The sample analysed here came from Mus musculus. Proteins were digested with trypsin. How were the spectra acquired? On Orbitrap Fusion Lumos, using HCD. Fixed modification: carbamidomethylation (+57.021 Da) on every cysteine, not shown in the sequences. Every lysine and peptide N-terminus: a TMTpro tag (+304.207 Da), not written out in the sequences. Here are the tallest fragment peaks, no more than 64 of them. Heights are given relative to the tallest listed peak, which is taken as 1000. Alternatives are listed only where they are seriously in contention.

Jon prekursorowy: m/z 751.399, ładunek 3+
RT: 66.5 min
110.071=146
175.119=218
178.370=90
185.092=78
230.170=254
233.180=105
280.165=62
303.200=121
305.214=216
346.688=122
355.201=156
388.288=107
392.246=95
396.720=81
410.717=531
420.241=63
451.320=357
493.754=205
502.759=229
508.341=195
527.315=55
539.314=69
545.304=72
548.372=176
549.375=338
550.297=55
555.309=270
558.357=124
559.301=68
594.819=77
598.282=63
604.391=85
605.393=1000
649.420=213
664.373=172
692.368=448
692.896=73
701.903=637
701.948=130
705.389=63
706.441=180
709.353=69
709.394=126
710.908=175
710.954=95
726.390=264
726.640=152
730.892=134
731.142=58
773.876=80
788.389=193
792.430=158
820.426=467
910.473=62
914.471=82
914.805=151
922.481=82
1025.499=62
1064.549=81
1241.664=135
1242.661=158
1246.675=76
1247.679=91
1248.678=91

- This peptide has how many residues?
  Peptide length = 15 residues.

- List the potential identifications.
  SYHQPSLANDETPGK
Reliability: 0.99

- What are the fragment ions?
  110.071	Imm-H
185.092	internal PS
303.200	y3++
305.214	intact tag
346.688	b3++
392.246	b1
410.717	b4++
451.320	y1
493.754	b6-H2O++
502.759	b6++
508.341	y2
527.315	a2
550.297	b7-H2O++
555.309	b2
559.301	b7++
594.819	b8++
598.282	internal PSLAND
605.393	y3
664.373	a3
692.368	b3
706.441	y4
709.353	b10++
773.876	b11++
792.430	a4
820.426	b4
1064.549	y7
1248.678	y9